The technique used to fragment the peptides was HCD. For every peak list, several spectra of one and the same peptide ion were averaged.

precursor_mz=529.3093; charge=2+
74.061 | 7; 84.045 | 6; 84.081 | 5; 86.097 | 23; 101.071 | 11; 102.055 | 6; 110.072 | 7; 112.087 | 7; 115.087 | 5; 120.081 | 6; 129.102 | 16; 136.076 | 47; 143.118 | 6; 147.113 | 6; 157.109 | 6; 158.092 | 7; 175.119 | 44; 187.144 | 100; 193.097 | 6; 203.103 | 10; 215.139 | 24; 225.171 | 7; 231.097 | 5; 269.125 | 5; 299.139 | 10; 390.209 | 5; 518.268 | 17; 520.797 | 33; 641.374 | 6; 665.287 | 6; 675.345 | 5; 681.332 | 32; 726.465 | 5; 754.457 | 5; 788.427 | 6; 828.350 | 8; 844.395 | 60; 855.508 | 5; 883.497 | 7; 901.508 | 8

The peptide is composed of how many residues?
The peptide has 9 residues.

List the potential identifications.
RLINGSIER - very high, 99%

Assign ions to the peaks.
175.119 y1, 675.345 y6, 788.427 y7, 901.508 y8, 641.374 b6, 754.457 b7, 883.497 b8, 157.109 y1-H2O, 158.092 y1-NH3, 726.465 a7, 855.508 a8, 520.797 precursor-NH3(2+), 84.045 imm E-H2O, 86.097 imm L/I, 102.055 imm E, 112.087 imm R-NH3

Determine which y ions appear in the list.
y1, y6, y7 and y8.

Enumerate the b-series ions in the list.
b6, b7 and b8.

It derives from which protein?
Inducible lysine decarboxylase (cadA, P0A9H3), residues 423 to 431.

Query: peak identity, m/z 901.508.
m/z 901.508, ion y8, the last 8 residues (LINGSIER), charge 1+.